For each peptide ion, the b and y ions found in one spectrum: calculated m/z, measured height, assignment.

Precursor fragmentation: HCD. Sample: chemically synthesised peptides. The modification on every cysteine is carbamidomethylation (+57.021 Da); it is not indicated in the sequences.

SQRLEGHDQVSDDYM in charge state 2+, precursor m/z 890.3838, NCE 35
[216.098,90] = b2
[313.122,64] = y2
[372.199,149] = b3
[404.707,165] = b7(2+)
[462.220,999] = b8(2+)
[485.283,89] = b4
[526.249,912] = b9(2+)
[575.784,119] = b10(2+)
[614.326,333] = b5
[619.300,75] = b11(2+)
[671.347,205] = b6
[676.813,93] = b12(2+)
[734.327,103] = b13(2+)
[808.406,249] = b7
[923.433,595] = b8
[1051.492,140] = b9

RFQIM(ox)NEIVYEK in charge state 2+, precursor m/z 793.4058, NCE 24
[147.113,467] = y1
[276.155,404] = y2
[439.219,899] = y3
[468.224,220] = b7(2+)
[524.766,356] = b8(2+)
[538.287,321] = y4
[574.300,452] = b9(2+)
[651.371,152] = y5
[655.832,75] = b10(2+)
[935.440,410] = b7
[1048.524,654] = b8
[1147.593,999] = b9
[1310.656,394] = b10
[1439.699,328] = b11

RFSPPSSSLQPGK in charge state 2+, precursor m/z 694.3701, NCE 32
[147.113,81] = y1
[204.134,113] = y2
[301.187,999] = y3
[304.177,9] = b2
[336.677,6] = b6(2+)
[391.209,52] = b3
[423.709,16] = b8(2+)
[429.246,20] = y4
[480.251,17] = b9(2+)
[544.280,18] = b10(2+)
[592.807,9] = b11(2+)
[629.362,6] = y6
[672.346,26] = b6
[759.378,32] = b7
[846.410,111] = b8
[900.479,9] = y9
[959.495,257] = b9
[997.531,31] = y10
[1087.553,833] = b10
[1231.632,6] = y12
[1241.627,28] = b12

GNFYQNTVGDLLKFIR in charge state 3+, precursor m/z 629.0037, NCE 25
[172.072,337] = b2
[175.119,51] = y1
[319.140,382] = b3
[395.271,19] = y6(2+)
[435.271,45] = y3
[481.295,103] = y8(2+)
[482.203,67] = b4
[530.829,95] = y9(2+)
[581.353,197] = y10(2+)
[638.375,479] = y11(2+)
[702.404,759] = y12(2+)
[783.936,999] = y13(2+)
[857.470,353] = y14(2+)
[961.583,69] = y8
[1060.651,29] = y9

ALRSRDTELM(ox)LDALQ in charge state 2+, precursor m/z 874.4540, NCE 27
[147.076,111] = y1
[185.128,6] = b2
[260.160,38] = y2
[331.198,9] = y3
[341.230,28] = b3
[446.225,8] = y4
[465.244,24] = b8(2+)
[521.786,14] = b9(2+)
[559.309,21] = y5
[584.363,22] = b5
[595.303,33] = b10(2+)
[651.845,32] = b11(2+)
[699.390,162] = b6
[706.344,10] = y6
[709.359,999] = b12(2+)
[744.877,80] = b13(2+)
[782.393,18] = y13(2+)
[800.437,17] = b7
[801.419,305] = b14(2+)
[819.428,28] = y7
[929.480,32] = b8
[1042.564,13] = b9
[1049.518,33] = y9
[1407.678,18] = y12

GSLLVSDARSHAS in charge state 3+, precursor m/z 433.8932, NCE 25
[106.050,162] = y1
[145.061,73] = b2
[177.087,35] = y2
[258.145,103] = b3
[314.146,6] = y3
[314.662,183] = y6(2+)
[371.229,46] = b4
[372.175,40] = y7(2+)
[401.178,6] = y4
[415.691,279] = y8(2+)
[465.225,999] = y9(2+)
[470.297,5] = b5
[521.767,769] = y10(2+)
[557.279,7] = y5
[578.309,184] = y11(2+)
[628.316,36] = y6
[743.343,28] = y7
[830.375,147] = y8
[929.444,33] = y9
[1042.528,2] = y10

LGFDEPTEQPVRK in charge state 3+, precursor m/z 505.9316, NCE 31
[147.113,397] = y1
[171.113,315] = b2
[250.171,81] = y4(2+)
[303.214,129] = y2
[433.208,60] = b4
[477.772,999] = y8(2+)
[499.335,583] = y4
[542.293,253] = y9(2+)
[562.251,76] = b5
[599.807,420] = y10(2+)
[627.394,157] = y5
[673.341,374] = y11(2+)
[685.341,287] = b12(2+)
[701.852,835] = y12(2+)
[756.436,130] = y6
[760.351,62] = b7
[857.484,117] = y7
[954.537,459] = y8

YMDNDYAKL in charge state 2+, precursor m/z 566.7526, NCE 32
[132.102,78] = y1
[260.197,442] = y2
[295.111,136] = b2
[331.234,233] = y3
[410.138,66] = b3
[494.297,120] = y4
[609.324,85] = y5
[639.208,80] = b5
[723.367,223] = y6
[838.394,999] = y7
[969.435,512] = y8

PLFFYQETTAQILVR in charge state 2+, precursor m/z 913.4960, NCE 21
[175.119,495] = y1
[211.144,627] = b2
[274.187,371] = y2
[358.213,831] = b3
[387.271,650] = y3
[500.355,333] = y4
[505.281,610] = b4
[579.828,25] = y10(2+)
[628.414,434] = y5
[661.359,80] = y11(2+)
[668.344,632] = b5
[699.451,459] = y6
[734.893,37] = y12(2+)
[796.403,503] = b6
[800.499,463] = y7
[808.428,496] = y13(2+)
[864.970,69] = y14(2+)
[901.547,914] = y8
[925.445,512] = b7
[1026.493,223] = b8
[1030.589,910] = y9
[1127.541,150] = b9
[1158.648,999] = y10
[1198.578,133] = b10
[1321.711,892] = y11
[1326.636,162] = b11
[1439.721,266] = b12
[1468.779,597] = y12
[1552.805,142] = b13
[1615.848,269] = y13
[1651.873,173] = b14

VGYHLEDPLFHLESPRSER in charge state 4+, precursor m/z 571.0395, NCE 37
[157.097,21] = b2
[175.119,198] = y1
[304.162,13] = y2
[322.677,19] = y5(2+)
[366.193,183] = y6(2+)
[370.860,305] = y9(3+)
[391.194,60] = y3
[407.690,51] = b7(2+)
[419.883,77] = y10(3+)
[430.715,154] = y7(2+)
[456.217,16] = b8(2+)
[457.219,156] = b4
[457.577,28] = y11(3+)
[487.257,634] = y8(2+)
[489.928,234] = y12(3+)
[528.271,24] = y13(3+)
[555.786,847] = y9(2+)
[570.303,102] = b5
[571.285,100] = y14(3+)
[629.320,999] = y10(2+)
[644.347,28] = y5
[654.666,32] = y16(3+)
[685.862,268] = y11(2+)
[699.346,80] = b6
[728.027,8] = y18(3+)
[731.379,77] = y6
[734.389,414] = y12(2+)
[791.902,55] = y13(2+)
[814.373,400] = b7
[819.402,9] = b14(2+)
[856.424,53] = y14(2+)
[860.422,61] = y7
[911.426,56] = b8
[912.966,50] = y15(2+)
[973.506,52] = y8
[1024.510,53] = b9
[1110.565,10] = y9
[1171.578,21] = b10

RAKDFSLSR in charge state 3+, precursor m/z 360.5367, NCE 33
[175.119,371] = y1
[188.121,9] = y3(2+)
[228.146,185] = b2
[236.137,248] = b4(2+)
[262.151,522] = y2
[309.672,42] = b5(2+)
[353.188,11] = b6(2+)
[356.240,218] = b3
[375.235,539] = y3
[462.267,999] = y4
[471.267,531] = b4
[609.336,222] = y5
[618.336,22] = b5
[705.368,19] = b6
[724.362,52] = y6